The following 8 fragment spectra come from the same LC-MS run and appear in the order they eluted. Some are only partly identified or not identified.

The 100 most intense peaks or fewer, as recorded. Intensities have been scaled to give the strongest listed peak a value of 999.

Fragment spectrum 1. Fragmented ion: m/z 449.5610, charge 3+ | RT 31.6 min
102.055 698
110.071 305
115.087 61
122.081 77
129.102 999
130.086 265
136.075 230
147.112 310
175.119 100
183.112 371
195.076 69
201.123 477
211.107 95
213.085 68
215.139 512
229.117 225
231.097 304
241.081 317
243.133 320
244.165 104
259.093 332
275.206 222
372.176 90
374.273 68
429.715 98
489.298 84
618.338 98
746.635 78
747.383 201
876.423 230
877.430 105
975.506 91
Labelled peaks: {"147.112": "y1 +K", "275.206": "y2 +K", "374.273": "y3 +V", "489.298": "y4 +D", "618.338": "y5 +E", "747.383": "y6 +E", "876.423": "y7 +E", "975.506": "y8 +V", "243.133": "b2 +IE", "372.176": "b3 +E", "129.102": "y1-H2O", "130.086": "y1-NH3", "429.715": "y7-H2O^2", "215.139": "a2", "102.055": "imm(E)", "877.430": "y7 iso1"}
Ranking:
#1 IEEVEEEDVKK [more likely than not, 75%]
Observed mass: 1345.661 Da

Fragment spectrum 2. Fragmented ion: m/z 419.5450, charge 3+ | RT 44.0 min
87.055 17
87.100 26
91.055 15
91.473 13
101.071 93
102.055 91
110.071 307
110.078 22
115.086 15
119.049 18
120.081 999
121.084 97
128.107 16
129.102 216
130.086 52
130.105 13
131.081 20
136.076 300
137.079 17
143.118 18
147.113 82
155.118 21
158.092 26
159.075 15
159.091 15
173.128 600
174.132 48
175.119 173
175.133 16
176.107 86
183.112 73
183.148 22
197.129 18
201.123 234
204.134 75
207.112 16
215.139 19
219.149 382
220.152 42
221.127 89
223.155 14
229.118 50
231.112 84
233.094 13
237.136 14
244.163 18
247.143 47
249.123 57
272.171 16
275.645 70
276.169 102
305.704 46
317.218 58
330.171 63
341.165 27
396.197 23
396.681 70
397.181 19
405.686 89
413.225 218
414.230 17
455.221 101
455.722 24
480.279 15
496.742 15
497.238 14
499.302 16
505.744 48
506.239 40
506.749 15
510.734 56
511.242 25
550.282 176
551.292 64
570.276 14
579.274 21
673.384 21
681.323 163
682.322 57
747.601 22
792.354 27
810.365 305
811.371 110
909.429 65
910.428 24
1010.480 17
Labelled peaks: {"175.119": "y1 +R", "276.169": "y2 +T", "413.225": "y3 +H", "550.282": "y4 +H", "275.645": "y4^2", "681.323": "y5 +M", "341.165": "y5^2", "810.365": "y6 +E", "405.686": "y6^2", "909.429": "y7 +V", "455.221": "y7^2", "1010.480": "y8 +T", "505.744": "y8^2", "579.274": "y9^2 +F", "247.143": "b2 +VF", "158.092": "y1-NH3", "396.197": "y3-NH3", "792.354": "y6-H2O", "396.681": "y6-H2O^2", "496.742": "y8-H2O^2", "570.276": "y9-H2O^2", "219.149": "a2", "173.128": "int TV-CO", "183.112": "int TV-H2O", "201.123": "int TV", "221.127": "int FT-CO", "229.118": "int VE", "231.112": "int FT-H2O", "249.123": "int FT", "102.055": "imm(E)", "110.071": "imm(H)", "120.081": "imm(F)", "121.084": "imm(F) iso1", "174.132": "int TV-CO iso1", "175.133": "int TV-CO iso2", "220.152": "a2 iso1", "397.181": "y6-H2O^2 iso1", "414.230": "y3 iso1", "455.722": "y7^2 iso1", "682.322": "y5 iso1", "811.371": "y6 iso1", "910.428": "y7 iso1"}
Ranking:
#1 VFTVEMHHTR [more likely than not, 75%]
Observed mass: 1255.613 Da

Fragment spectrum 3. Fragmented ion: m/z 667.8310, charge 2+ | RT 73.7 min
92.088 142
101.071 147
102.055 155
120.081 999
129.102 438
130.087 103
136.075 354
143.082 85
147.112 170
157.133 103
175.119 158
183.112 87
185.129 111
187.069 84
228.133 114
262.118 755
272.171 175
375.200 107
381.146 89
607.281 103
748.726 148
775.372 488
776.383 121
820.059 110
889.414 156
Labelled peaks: {"147.112": "y1 +K", "607.281": "y5", "775.372": "y7 +PA", "889.414": "y8 +N", "262.118": "b2 +FN", "375.200": "b3 +I", "129.102": "y1-H2O", "130.087": "y1-NH3", "157.133": "int IA-CO", "185.129": "int IA", "228.133": "int NI", "101.071": "imm(Q)", "120.081": "imm(F)"}
Ranking:
#1 FNIANPATGC[Propionamide]QK [more likely than not, 70%]
Observed mass: 1333.647 Da

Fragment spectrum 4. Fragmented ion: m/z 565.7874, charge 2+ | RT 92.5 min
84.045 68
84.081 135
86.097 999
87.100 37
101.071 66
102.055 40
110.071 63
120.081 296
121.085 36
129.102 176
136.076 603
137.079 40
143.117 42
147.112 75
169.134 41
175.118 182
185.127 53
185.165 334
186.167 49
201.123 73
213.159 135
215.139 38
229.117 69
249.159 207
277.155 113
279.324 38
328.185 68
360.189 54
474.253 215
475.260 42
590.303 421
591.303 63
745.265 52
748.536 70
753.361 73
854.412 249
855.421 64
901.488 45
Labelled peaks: {"175.118": "y1 +R", "590.303": "y4 +QLC[Propionamide]", "753.361": "y5 +Y", "854.412": "y6 +T", "277.155": "b2 +LY", "360.189": "b3-H2O", "249.159": "a2", "84.045": "imm(Q-NH3)", "86.097": "imm(L/I)", "101.071": "imm(Q)", "136.076": "imm(Y)", "87.100": "imm(L/I) iso1", "137.079": "imm(Y) iso1", "591.303": "y4 iso1", "855.421": "y6 iso1"}
Ranking:
#1 LYTYQLC[Propionamide]R [less likely, 35%]
#2 LYTYQIC[Propionamide]R [less likely, 35%]
Leucine and isoleucine cannot be told apart here.
Observed mass: 1129.560 Da

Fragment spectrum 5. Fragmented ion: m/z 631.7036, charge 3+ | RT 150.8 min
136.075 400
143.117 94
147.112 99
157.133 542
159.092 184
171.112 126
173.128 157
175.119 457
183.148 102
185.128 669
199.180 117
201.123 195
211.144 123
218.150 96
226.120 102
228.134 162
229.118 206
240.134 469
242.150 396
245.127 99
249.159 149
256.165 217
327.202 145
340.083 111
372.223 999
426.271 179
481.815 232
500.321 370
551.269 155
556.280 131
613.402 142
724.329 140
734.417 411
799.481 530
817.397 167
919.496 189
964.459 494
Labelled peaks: {"147.112": "y1 +K", "218.150": "y2 +A", "372.223": "y4 +PG", "613.402": "y6 +VK[Methyl]", "799.481": "y7 +W", "734.417": "y14^2", "185.128": "b2 +IA", "256.165": "b3 +A", "327.202": "b4 +A", "426.271": "b5 +V", "201.123": "y2-NH3", "249.159": "y5-NH3^2", "157.133": "a2", "143.117": "int AV-CO", "171.112": "int AV", "226.120": "int PGA", "228.134": "int NI", "242.150": "int AAV", "159.092": "imm(W)"}
Ranking:
#1 IAAAVLGGVDNIWVK[Methyl]PGAK [more likely than not, 65%]
Observed mass: 1892.089 Da

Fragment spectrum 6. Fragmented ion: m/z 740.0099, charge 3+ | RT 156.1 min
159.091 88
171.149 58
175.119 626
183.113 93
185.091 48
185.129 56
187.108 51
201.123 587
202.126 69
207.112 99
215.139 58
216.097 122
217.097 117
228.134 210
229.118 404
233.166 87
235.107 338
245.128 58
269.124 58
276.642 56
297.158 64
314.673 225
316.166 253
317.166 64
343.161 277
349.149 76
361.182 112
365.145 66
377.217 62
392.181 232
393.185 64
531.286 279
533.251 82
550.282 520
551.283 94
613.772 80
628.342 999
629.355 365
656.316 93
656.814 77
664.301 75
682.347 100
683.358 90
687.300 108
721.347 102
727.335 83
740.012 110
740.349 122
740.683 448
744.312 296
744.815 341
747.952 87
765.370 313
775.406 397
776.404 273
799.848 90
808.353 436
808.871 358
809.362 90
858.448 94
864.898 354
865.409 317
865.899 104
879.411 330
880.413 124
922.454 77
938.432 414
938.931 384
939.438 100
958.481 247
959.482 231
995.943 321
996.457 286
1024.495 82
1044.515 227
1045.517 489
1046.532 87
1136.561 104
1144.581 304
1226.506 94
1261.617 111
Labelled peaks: {"175.119": "y1 +R", "550.282": "y4 +PFM", "765.370": "y6 +SQ", "879.411": "y7 +N", "744.312": "y12^2", "808.353": "y13^2 +K", "864.898": "y14^2 +L", "938.432": "y15^2 +F", "995.943": "y16^2 +D", "664.301": "y16^3", "228.134": "b3 +GGL", "343.161": "b4 +D", "1226.506": "b11", "613.772": "b11^2", "727.335": "b13^2 +IN", "533.251": "y4-NH3", "799.848": "y13-NH3^2", "740.012": "p^3", "551.283": "y4 iso1", "740.349": "p^3 iso1", "744.815": "y12^2 iso1", "880.413": "y7 iso1", "938.931": "y15^2 iso1", "939.438": "y15^2 iso2"}
Ranking:
#1 GGLDFLKDDENINSQPFMR, carrying a sodium ion in place of a proton (+21.982 Da) at an undetermined site [highly likely, 90%]
Observed mass: 2217.008 Da

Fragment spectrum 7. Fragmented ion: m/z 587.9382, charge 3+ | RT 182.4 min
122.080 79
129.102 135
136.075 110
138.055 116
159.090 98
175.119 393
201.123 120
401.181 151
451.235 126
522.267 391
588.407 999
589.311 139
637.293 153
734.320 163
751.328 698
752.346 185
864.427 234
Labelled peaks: {"175.119": "y1 +R", "451.235": "y3 +FE", "522.267": "y4 +A", "637.293": "y5 +D", "751.328": "y6 +N", "864.427": "y7 +I", "734.320": "y6-NH3", "401.181": "b4-H2O", "201.123": "int SI"}
Ranking:
#1 SMSIMNSFINDAFER [about even, 40%]
Observed mass: 1760.793 Da

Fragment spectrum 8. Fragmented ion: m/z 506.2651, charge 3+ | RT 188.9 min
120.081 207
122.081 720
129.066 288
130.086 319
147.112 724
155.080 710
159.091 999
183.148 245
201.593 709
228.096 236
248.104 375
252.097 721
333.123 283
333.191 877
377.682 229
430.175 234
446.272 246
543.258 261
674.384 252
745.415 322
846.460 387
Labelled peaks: {"147.112": "y1 +K", "333.191": "y2 +W", "446.272": "y3 +L", "674.384": "y5 +LD", "745.415": "y6 +A", "846.460": "y7 +T", "333.123": "b3 +TC[Propionamide]G", "430.175": "b4 +P", "543.258": "b5 +L", "130.086": "y1-NH3", "248.104": "a2", "155.080": "int GP", "159.091": "imm(W)"}
Ranking:
#1 TC[Propionamide]GPLQTALDLWK [more likely than not, 70%]
Observed mass: 1515.773 Da

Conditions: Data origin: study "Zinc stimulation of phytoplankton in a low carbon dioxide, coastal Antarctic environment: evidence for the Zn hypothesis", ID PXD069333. The sample: organism: marine phytoplankton community (marine metagenome); material: seawater particulate biomass on GFF filter; setting: coastal Antarctic surface ocean, shipboard incubation; treatment: iron. The sample was digested using trypsin. The instrument used was Orbitrap Fusion.